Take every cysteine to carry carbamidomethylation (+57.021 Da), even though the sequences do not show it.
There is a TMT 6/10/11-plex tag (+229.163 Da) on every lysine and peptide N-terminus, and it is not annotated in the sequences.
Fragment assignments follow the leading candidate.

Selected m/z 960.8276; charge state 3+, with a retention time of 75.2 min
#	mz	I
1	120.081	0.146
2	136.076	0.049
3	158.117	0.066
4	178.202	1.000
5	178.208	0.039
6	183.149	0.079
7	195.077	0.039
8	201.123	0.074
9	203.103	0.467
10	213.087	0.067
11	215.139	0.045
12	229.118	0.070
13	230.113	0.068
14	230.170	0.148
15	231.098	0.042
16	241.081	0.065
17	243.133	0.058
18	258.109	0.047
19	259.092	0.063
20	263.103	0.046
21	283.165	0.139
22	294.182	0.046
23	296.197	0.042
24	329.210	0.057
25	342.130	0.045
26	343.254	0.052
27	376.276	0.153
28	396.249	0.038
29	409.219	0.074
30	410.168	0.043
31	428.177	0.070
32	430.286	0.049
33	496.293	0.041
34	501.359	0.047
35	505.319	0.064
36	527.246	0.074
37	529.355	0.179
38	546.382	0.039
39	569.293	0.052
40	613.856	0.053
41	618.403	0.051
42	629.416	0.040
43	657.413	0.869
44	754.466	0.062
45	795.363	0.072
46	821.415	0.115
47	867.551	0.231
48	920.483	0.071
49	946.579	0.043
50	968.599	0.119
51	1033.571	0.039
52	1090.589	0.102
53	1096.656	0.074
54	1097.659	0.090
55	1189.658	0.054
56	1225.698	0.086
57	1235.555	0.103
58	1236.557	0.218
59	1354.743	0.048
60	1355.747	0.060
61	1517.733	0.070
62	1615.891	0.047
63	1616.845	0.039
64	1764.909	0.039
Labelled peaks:
mz,ion
203.103,y2
343.254,b1
430.286,b2
529.355,b3
657.413,b4
754.466,b5
867.551,b6
968.599,b7
1096.656,b8
1225.698,b9
1354.743,b10
1616.845,b12
501.359,a3
629.416,a4
410.168,int. FDF
569.293,int. PLTQE
120.081,F immonium
230.170,whole tag
1097.659,b8 13C
1355.747,b10 13C
Interpretation: LSVQPLTQEEFDFILSLEETEPS
ID confidence: almost certain
Other possibilities: none
Theoretical neutral mass: 2879.4531 Da
Precursor mass error: +2.7 ppm
Share of listed intensity explained: 43%
Bond coverage: 12 of 22
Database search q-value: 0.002
Measured neutral mass: 2879.461 Da
Stretches of unproven order: F11-D12, F13-E21, P22-S23

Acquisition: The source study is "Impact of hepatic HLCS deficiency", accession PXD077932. organism=Mus musculus. Sample conditions: run type: fraction series; material: liver; genotype: Hlcs floxed; time: 24 h fasted; tmt mix: eGFP-injected control and iCre-injected Hlcs liver knockout; fraction: 1. Enzymatic digestion was performed using trypsin. Mass spectrometer Orbitrap Fusion Lumos, fragmentation HCD.